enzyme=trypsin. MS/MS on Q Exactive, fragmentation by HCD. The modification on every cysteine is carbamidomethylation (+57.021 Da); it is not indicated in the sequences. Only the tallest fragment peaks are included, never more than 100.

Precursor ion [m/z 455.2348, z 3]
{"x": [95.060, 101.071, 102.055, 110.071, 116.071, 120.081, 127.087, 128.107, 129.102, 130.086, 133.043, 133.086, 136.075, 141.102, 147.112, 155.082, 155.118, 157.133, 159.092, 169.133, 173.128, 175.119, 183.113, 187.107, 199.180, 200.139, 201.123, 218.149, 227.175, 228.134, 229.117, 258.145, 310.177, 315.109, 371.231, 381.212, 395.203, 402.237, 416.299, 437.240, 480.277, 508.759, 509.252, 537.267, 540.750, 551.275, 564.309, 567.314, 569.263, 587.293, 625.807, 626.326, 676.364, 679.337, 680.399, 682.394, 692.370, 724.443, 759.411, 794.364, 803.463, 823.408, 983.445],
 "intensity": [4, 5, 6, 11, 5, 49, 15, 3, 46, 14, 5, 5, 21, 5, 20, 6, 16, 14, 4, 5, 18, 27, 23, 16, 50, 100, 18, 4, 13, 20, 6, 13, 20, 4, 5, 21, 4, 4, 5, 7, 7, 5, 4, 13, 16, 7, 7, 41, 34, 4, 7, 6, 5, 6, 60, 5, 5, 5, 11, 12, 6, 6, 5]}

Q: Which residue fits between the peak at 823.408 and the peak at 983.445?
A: Gap 160.037: cysteine (C) with carbamidomethylation, residue mass 160.031.

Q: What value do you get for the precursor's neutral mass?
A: The calculation (m/z − 1.00728) × 3 returns 1362.683 Da.

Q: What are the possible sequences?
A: LLGPCMEIM[+15.9949]KR (probable, 95%)

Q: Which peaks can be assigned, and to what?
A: immonium E at 102.06; immonium C(cam) at 133.04; y1 at 175.12; a2 at 199.18; b2 at 227.18; y9-CH4SO++ at 537.27; y8++ at 540.75; y9++ at 569.26; y10++ at 625.81; y5 at 692.37; y6-CH4SO at 759.41; y6 at 823.41; y7 at 983.45

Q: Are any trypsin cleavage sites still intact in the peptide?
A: Missed cleavage count: 1; located after K10.

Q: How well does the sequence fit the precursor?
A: Calculated m/z: 455.2347; error: +0.3 ppm.